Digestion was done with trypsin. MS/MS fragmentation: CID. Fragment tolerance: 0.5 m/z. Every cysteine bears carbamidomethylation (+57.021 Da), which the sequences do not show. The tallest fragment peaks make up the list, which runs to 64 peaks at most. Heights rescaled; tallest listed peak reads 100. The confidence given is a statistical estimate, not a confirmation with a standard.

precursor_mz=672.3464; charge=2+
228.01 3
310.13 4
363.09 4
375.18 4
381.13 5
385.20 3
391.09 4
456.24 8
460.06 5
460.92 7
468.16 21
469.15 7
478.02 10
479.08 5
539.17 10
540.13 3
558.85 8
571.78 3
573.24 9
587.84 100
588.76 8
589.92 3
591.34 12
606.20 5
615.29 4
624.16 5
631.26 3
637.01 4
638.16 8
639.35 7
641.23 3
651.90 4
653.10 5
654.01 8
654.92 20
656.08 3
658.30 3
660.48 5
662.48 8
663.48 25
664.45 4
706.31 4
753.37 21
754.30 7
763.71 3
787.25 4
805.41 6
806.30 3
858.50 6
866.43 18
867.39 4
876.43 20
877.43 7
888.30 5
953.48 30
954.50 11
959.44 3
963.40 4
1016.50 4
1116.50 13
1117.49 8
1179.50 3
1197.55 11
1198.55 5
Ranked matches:
  GGLYSLDVASAYK, probability 99%
Modifications: none; Share of listed intensity explained: 54%; Cleavages seen: 11 of 12; Precursor neutral mass: 1342.678 Da; Order not fixed by the main ion series: none
Annotated peaks:
310.13 y2+
381.13 y3+
468.16 y4+
539.17 y5+
753.37 y7+
866.43 y8+
953.48 y9+
1116.50 y10+
558.85 y10++
615.29 y11++
228.01 b3+
391.09 b4+
478.02 b5+
591.34 b6+
706.31 b7+
805.41 b8+
876.43 b9+
963.40 b10+
1197.55 b12+
573.24 b6-H2O+
858.50 b9-H2O+
1016.50 b11-H2O+
1179.50 b12-H2O+
663.48 precursor-H2O++
469.15 y4+ 13C
540.13 y5+ 13C
754.30 y7+ 13C
806.30 b8+ 13C
867.39 y8+ 13C
877.43 b9+ 13C
954.50 y9+ 13C
1117.49 y10+ 13C
1198.55 b12+ 13C